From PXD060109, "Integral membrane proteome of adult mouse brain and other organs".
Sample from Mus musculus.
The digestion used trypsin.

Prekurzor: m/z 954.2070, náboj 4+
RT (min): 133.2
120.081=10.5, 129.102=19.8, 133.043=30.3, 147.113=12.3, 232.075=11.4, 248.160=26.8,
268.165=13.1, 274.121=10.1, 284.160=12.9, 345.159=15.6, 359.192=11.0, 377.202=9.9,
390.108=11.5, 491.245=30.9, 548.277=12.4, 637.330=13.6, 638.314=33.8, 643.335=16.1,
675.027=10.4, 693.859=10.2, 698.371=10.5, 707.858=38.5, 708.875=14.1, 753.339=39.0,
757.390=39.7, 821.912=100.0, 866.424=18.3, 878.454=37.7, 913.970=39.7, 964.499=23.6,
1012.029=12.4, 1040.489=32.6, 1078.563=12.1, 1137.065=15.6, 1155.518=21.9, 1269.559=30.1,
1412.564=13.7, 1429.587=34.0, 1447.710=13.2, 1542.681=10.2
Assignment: NDKPVRAGQYDGLVELATIC[Carbamidomethyl]ALC[Carbamidomethyl]NDSSLDFNETK
Probability: 0.99
Modifications: carbamidomethylation on C20 and carbamidomethylation on C23 | Precursor mass error: +0.1 ppm | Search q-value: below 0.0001 | From protein: Sarcoplasmic/endoplasmic reticulum calcium ATPase 1 (Atp2a1, Q8R429) | Residues: 398-431 | Taxon: Mus musculus
Matched peaks: Imm-F (120.081), y1-H2O (129.102), Imm-C(cam) (133.043), y1 (147.113), internal-C[Carbamidomethyl]A (232.075), y2 (248.160), internal-IC[Carbamidomethyl] (274.121), internal-IC[Carbamidomethyl]A (345.159), y3-H2O (359.192), y3 (377.202), internal-C[Carbamidomethyl]ND (390.108), y4 (491.245), b15 3+ (548.277), y5 (638.314), b18 3+ (643.335), b13 2+ (707.858), y6 (753.339), b14 2+ (757.390), b15 2+ (821.912), y7 (866.424), b16 2+ (878.454), b17 2+ (913.970), b18 2+ (964.499), b19-H2O 2+ (1012.029), y9 (1040.489), y10 (1155.518), y11 (1269.559), y12-NH3 (1412.564), y12 (1429.587), y13 (1542.681)